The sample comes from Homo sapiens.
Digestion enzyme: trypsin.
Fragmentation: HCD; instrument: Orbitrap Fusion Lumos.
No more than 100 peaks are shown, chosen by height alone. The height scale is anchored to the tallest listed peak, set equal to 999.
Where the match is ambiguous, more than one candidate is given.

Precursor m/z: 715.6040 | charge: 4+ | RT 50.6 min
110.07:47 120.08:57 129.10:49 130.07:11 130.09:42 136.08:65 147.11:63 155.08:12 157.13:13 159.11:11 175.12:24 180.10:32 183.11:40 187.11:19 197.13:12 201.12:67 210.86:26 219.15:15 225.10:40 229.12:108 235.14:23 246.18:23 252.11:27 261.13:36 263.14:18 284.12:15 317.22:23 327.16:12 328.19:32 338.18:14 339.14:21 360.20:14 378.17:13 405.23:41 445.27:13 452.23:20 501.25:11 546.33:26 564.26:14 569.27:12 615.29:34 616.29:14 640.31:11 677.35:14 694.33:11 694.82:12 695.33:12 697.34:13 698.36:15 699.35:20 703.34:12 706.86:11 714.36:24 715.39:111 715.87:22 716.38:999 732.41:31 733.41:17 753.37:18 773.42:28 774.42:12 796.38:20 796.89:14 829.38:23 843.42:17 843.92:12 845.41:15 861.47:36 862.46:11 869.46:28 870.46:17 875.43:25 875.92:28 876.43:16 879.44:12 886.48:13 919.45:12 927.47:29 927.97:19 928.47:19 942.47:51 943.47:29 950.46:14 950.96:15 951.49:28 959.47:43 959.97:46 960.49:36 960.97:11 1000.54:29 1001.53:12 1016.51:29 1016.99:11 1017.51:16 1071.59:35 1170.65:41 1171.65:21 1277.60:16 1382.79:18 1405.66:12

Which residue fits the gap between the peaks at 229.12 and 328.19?
The distance between the peaks is 99.07, which fits the residue mass of valine (V), 99.07.

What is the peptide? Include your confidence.
LDVYLSHNPAGTSVQNM[Oxidation]FHWTQAVK
P(correct): 0.99

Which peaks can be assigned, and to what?
y1	147.11
y2	246.18
y3	317.22
y3^2	159.11
y4	445.27
y5	546.33
y6	732.41
y7	869.46
y8	1016.51
y10	1277.60
y11	1405.66
y11^2	703.34
y13^2	796.38
y15^2	875.43
y17^2	959.47
b2	229.12
b3	328.19
b8	942.47
y1-H2O	129.10
y1-NH3	130.09
y11-H2O^2	694.33
y11-NH3^2	694.82
y15-CH4SO^2	843.42
y17-CH4SO^2	927.47
y17-H2O^2	950.46
a2	201.12
internal SV	187.11
internal SH	225.10
internal VY-CO	235.14
internal HN	252.11
internal VY	263.14
internal PAGT	327.16
internal LSH	338.18
internal SHN	339.14
internal DVY	378.17
internal LSHN	452.23
imm. H	110.07
imm. F	120.08
imm. Y	136.08
y6 M+1	733.41
y15-CH4SO^2 M+1	843.92
y7 M+1	870.46
y15^2 M+1	875.92
y15^2 M+2	876.43
y17-CH4SO^2 M+1	927.97
y17-CH4SO^2 M+2	928.47
y17-H2O^2 M+1	950.96
y17^2 M+1	959.97
y8 M+1	1017.51

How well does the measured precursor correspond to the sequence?
The error is +2.1 ppm relative to the theoretical m/z of 715.6025.